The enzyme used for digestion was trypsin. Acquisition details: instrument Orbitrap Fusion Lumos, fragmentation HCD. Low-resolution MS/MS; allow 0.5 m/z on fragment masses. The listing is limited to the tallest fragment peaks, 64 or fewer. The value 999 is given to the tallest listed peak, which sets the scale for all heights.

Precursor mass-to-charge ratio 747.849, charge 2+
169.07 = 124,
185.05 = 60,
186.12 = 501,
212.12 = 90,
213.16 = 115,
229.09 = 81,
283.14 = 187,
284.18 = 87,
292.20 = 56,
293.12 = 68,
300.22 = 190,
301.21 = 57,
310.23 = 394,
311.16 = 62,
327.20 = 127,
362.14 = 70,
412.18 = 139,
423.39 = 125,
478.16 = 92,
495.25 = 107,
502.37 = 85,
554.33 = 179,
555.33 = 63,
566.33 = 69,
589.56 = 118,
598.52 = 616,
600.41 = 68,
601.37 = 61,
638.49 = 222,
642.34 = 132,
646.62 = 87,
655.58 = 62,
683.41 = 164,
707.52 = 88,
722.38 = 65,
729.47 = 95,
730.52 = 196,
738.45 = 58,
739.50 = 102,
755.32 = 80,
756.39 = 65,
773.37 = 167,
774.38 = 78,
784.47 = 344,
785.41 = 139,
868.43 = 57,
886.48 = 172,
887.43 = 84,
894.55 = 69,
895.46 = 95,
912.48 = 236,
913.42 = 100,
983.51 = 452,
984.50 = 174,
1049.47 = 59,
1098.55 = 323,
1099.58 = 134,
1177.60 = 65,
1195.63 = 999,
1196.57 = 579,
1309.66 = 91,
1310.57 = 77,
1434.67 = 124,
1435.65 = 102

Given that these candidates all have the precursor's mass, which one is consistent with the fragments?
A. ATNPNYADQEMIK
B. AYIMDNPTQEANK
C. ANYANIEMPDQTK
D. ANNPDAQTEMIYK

D
b and y ions matched to peaks: 0 for A, 1 for B, 3 for C and 14 for D.

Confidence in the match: 99%
What each peak is:
  1195.63 y10
  598.52 y10^2+
  1196.57 y10 iso1
  186.12 b2
  983.51 y8
  310.23 y2
  784.47 y6
  1098.55 y9
  912.48 y7
  300.22 b3
  283.14 b3-NH3
  554.33 y4
  984.50 y8 iso1
  683.41 y5
  785.41 y6 iso1
  1099.58 y9 iso1
  423.39 y3
  169.07 b2-NH3
  589.56 y10-H2O^2+
  495.25 b5-NH3
  913.42 y7 iso1
  895.46 y7-NH3
  1309.66 y11
  1310.57 y11 iso1
  894.55 y7-H2O
  566.33 b6-NH3
  293.12 y2-NH3
  1177.60 y10-H2O
  655.58 y11^2+
  292.20 y2-H2O